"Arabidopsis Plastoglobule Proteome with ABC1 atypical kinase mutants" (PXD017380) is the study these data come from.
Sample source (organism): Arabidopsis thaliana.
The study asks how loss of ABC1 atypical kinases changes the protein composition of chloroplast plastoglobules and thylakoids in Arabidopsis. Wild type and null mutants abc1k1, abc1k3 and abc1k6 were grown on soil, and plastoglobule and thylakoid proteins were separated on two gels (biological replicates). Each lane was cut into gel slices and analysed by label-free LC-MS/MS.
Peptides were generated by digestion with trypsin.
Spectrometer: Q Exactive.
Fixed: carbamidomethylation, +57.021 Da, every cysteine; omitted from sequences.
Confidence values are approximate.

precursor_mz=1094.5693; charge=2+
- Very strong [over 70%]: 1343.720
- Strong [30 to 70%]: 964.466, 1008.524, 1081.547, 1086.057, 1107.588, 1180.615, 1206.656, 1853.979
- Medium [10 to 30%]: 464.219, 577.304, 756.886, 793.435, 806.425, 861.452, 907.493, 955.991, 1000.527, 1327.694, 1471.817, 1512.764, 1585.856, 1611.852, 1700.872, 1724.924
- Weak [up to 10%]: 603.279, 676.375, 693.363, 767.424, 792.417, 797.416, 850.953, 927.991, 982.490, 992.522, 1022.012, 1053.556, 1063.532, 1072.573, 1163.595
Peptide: TSWLDNKHVVFGQVIEGMK (prob. 0.99)
Bond coverage: 15 of 18
Precursor neutral mass: 2187.124 Da
Ions assigned:
1343.720,y12
1107.588,y10
1086.057,p-17(2+)
964.466,b8-18
1008.524,y9
1206.656,y11
1081.547,b9
1853.979,b16
1180.615,b10
1611.852,b14
1700.872,y15
1724.924,b15
464.219,y4
861.452,y8
1327.694,b11
1471.817,y13
577.304,y5
1585.856,y14
793.435,y14(2+)
1512.764,b13
806.425,b14(2+)
1000.527,y17(2+)
907.493,y16(2+)
756.886,b13(2+)
955.991,b17(2+)
850.953,y15(2+)
676.375,y6
1163.595,b10-17
1063.532,b9-18
1053.556,a9
603.279,b5
982.490,b8
797.416,b14-18(2+)